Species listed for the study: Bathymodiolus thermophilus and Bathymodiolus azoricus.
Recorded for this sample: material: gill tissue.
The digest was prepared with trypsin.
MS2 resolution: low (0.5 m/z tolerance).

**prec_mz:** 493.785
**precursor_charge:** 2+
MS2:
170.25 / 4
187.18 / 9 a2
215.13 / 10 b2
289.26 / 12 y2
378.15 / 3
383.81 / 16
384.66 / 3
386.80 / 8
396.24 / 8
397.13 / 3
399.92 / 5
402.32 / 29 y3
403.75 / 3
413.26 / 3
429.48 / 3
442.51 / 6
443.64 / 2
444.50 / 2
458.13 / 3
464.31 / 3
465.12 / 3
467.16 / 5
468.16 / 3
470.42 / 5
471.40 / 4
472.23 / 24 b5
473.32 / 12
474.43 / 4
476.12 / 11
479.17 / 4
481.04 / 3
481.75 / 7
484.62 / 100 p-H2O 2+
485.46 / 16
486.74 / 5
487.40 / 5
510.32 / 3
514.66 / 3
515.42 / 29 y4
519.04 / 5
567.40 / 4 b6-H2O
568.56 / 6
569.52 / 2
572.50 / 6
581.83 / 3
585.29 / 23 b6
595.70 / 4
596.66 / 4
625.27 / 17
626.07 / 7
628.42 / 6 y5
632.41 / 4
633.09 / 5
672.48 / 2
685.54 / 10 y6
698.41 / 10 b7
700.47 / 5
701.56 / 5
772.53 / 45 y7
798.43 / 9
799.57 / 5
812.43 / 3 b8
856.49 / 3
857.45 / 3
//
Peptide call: DVSGLIINR - secure, 99%
PTMs: none; Theoretical neutral mass: 985.5556 Da; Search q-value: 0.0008; Measured neutral mass: 985.555 Da